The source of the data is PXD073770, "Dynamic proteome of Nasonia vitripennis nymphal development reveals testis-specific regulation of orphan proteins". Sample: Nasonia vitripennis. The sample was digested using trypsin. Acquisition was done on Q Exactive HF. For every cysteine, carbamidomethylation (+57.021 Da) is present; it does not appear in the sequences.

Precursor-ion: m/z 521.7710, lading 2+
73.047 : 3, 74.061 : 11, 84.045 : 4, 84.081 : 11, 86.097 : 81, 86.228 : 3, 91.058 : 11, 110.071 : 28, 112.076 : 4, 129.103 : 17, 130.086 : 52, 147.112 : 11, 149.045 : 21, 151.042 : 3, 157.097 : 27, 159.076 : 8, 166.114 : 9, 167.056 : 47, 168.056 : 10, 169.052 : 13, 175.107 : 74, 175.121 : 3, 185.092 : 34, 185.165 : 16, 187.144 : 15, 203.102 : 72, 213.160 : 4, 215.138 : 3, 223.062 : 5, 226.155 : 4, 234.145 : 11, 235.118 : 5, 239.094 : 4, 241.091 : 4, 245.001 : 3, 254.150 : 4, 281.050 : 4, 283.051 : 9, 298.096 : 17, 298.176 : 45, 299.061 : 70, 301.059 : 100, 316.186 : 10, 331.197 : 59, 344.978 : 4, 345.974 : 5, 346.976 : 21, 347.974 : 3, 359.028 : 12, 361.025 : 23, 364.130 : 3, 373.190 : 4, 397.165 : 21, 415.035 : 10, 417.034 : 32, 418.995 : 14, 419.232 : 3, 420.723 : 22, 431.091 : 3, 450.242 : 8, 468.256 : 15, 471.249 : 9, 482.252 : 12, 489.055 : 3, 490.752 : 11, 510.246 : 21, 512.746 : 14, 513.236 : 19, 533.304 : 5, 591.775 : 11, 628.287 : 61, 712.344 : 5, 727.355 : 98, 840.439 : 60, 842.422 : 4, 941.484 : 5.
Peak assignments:
147.112	y1 +K
234.145	y2 +S
331.197	y3 +P
468.256	y4 +H
628.287	y5 +C
727.355	y6 +V
840.439	y7 +I
420.723	y7^2
941.484	y8 +T
471.249	y8^2
203.102	b2 +TT
316.186	b3 +I
712.344	b6 +VCH
129.103	y1-H2O
130.086	y1-NH3
450.242	y4-H2O
185.092	b2-H2O
298.176	b3-H2O
74.061	a1
175.107	a2
185.165	int. IV-CO
187.144	int. TI-CO
213.160	int. IV
215.138	int. TI
235.118	int. HP
298.096	int. CH
373.190	int. IVC
397.165	int. VCH
510.246	int. IVCH
84.081	immonium K-NH3
86.097	immonium L/I
110.071	immonium H
Proposed sequence: TTIVCHPSK
Conf.: 0.99
Elemental formula: C44H75N13O14S | Precursor mass error: -0.3 ppm | Matched intensity: 61% | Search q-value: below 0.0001